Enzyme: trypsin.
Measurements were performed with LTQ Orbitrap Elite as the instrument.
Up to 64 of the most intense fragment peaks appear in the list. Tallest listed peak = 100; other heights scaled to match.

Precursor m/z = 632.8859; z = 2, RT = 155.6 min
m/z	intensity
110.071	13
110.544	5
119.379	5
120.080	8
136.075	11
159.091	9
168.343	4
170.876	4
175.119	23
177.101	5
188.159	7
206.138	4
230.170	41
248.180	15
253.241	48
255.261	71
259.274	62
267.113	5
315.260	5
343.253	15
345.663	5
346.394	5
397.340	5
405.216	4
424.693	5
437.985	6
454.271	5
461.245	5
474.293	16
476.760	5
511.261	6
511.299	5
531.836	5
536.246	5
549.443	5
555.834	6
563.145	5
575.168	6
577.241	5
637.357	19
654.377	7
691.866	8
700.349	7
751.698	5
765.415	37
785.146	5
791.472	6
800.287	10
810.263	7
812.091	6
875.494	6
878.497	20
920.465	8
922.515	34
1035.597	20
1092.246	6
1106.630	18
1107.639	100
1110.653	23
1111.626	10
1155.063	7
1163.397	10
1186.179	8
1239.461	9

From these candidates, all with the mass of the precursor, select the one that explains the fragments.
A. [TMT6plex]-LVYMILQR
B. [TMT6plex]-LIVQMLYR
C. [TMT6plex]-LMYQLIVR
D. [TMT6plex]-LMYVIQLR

C; [TMT6plex]-LMYQLIVR.

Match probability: 0.99
Peak assignments: 136.075 imm(Y) | 175.119 y1 | 230.170 whole tag | 315.260 a1 | 343.253 b1 | 474.293 b2 | 637.357 b3 | 765.415 b4 | 791.472 y6 | 878.497 b5 | 922.515 y7